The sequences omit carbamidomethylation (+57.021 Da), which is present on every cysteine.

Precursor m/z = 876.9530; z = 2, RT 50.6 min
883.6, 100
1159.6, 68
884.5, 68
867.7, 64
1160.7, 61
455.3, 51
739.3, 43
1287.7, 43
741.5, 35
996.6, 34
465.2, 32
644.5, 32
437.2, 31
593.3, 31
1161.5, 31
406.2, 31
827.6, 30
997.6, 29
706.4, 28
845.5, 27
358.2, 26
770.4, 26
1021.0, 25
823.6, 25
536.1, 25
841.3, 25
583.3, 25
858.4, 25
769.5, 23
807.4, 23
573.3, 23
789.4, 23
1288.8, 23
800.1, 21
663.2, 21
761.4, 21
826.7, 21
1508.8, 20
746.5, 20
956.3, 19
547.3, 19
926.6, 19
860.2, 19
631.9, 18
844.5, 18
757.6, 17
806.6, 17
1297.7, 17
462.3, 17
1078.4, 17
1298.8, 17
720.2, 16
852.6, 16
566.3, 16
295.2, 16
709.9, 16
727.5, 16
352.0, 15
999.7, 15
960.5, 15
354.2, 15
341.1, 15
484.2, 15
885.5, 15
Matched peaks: b2 295.2; y3-H2O 341.1; b4 465.2; b5 593.3; b6-NH3 739.3; y6 770.4; y7 827.6; prec-H2O++ 867.7; y8 884.5; y8 iso1 885.5; y9 997.6; b11 1297.7; b11 iso1 1298.8
Best hit: MYGIQYIGGWKPDPK
Estimated confidence: 90%
Could also be: none
Modifications: none
Bonds covered: 8 of 14
Peptide ends: one end was not made by the enzyme
Residues the ladder does not order: M1-Y2, G3-I4, W10-K11, P12-K15

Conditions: The sample is from Cutibacterium granulosum DSM 20700. Proteins were subjected to digestion with trypsin. Mass spectrometer: Orbitrap Fusion Lumos. Fragmentation method: CID. Fragment masses are of low resolution, good to about 0.5 m/z.